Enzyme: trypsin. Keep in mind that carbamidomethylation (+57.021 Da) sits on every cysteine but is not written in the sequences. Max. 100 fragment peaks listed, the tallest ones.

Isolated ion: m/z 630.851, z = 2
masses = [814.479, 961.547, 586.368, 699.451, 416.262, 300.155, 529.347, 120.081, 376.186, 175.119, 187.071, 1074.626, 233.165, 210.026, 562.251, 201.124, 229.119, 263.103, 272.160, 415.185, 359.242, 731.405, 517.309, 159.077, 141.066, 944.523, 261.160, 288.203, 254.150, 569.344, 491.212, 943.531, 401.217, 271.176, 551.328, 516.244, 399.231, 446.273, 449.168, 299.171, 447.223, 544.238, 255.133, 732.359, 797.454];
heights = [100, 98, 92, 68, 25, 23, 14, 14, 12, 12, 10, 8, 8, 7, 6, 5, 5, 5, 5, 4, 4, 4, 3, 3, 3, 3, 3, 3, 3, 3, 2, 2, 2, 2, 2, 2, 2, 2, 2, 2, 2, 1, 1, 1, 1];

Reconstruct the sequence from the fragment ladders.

The precursor ion at m/z 630.851 carries charge 2+, so its neutral mass is 1259.687 Da.

Stepping through the y ions from the C-terminus, beginning from water plus a proton (19.018):
y1 175.119: +156.101 = R
y2 288.203: +113.084 = L/I
y3 359.242: +71.039 = A
y4 416.262: +57.020 = G
y5 529.347: +113.085 = L/I
y6 586.368: +57.021 = G
y7 699.451: +113.083 = L/I
y8 814.479: +115.028 = D
y9 961.547: +147.068 = F
y10 1074.626: +113.079 = L/I
From the end of the y ladder to the whole peptide (MH+): 186.07 = tentatively W, or A + D, or E + G, order unknown

In the b series, reading runs from the N-terminus and begins at a proton (1.007):
b 187.071: +186.064 = tentatively W, or A + D, or E + G, order unknown
b 300.155: +113.084 = L/I
b 447.223: +147.068 = F
b 562.251: +115.028 = D
b 732.359: +170.108 = tentatively A + V, or G + L/I, order unknown

Sequence with mass gaps: <gap 186.064>LFDLGLGALR. Any L could be I.

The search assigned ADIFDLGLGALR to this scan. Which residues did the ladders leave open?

186.064 = AD (calculated 186.064)
Total: 1259.687 Da calculated, 1259.687 Da from the precursor.

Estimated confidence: 99%
What each peak is:
* 814.48 = y8+
* 961.55 = y9+
* 586.37 = y6+
* 699.45 = y7+
* 416.26 = y4+
* 300.16 = b3+
* 529.35 = y5+
* 120.08 = imm F
* 376.19 = internal-DIF
* 175.12 = y1+
* 187.07 = b2+
* 1074.63 = y10+
* 233.17 = internal-IF-CO
* 562.25 = b5+
* 201.12 = internal-DI-CO
* 229.12 = internal-DI
* 263.10 = internal-FD
* 272.16 = a3+
* 359.24 = y3+
* 159.08 = a2+
* 944.52 = y9-NH3+
* 261.16 = internal-IF
* 288.20 = y2+
* 569.34 = y6-NH3+
* 491.21 = internal-DIFD
* 943.53 = y9-H2O+
* 271.18 = y2-NH3+
* 399.23 = y4-NH3+
* 299.17 = internal-GLGA
* 447.22 = b4+
* 544.24 = b5-H2O+
* 732.36 = b7+
* 797.45 = y8-NH3+